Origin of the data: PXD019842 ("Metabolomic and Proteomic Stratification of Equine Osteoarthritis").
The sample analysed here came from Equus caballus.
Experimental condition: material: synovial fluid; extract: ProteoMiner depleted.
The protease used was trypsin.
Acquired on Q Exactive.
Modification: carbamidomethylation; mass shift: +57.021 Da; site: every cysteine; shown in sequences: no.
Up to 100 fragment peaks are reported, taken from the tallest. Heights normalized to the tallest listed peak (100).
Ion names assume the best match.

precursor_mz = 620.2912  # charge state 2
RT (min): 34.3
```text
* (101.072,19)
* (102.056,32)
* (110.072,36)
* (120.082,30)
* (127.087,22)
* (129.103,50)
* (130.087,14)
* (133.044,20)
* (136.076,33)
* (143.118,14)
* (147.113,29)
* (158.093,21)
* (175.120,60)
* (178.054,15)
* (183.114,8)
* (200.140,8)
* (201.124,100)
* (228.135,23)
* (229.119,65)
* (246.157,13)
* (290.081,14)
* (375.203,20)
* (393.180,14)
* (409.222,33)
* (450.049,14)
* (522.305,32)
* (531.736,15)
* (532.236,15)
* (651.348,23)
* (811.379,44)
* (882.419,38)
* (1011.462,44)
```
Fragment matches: 175.120 y1; 246.157 y2; 409.222 y3; 522.305 y4; 651.348 y5; 811.379 y6; 882.419 y7; 1011.462 y8; 229.119 b2; 158.093 y1-NH3; 201.124 a2; 290.081 int(CE); 102.056 E immonium; 133.044 C(cam) immonium; 136.076 Y immonium
Proposed peptide: VEEACEIYAR
Match probability: 99%
Modifications: only the fixed ones | Chemical formula: C52H82N14O19S | Theoretical neutral mass: 1238.5601 Da | Explained intensity: 62% | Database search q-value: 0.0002 | Order taken from the database: V1-E2